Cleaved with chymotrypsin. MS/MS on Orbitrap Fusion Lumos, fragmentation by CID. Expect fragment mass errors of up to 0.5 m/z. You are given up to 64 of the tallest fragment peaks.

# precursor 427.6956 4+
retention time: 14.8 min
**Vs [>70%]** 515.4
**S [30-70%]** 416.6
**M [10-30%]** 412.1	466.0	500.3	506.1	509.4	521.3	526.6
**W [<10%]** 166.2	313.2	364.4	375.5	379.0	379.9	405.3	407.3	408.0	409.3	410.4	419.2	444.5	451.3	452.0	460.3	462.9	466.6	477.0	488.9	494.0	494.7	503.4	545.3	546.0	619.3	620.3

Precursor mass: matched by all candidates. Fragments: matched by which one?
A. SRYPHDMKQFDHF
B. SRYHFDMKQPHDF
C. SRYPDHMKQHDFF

The answer is SRYPDHMKQHDFF, option C. Ion matches (b and y): 7 for A, 8 for B and 11 for C.

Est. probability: 99%
Fragment assignments:
m/z 166.2: y1
m/z 313.2: y2
m/z 379.0: b6 2+
m/z 466.0: b11 3+
m/z 515.4: b12 3+
m/z 619.3: b5
m/z 620.3: b5 13C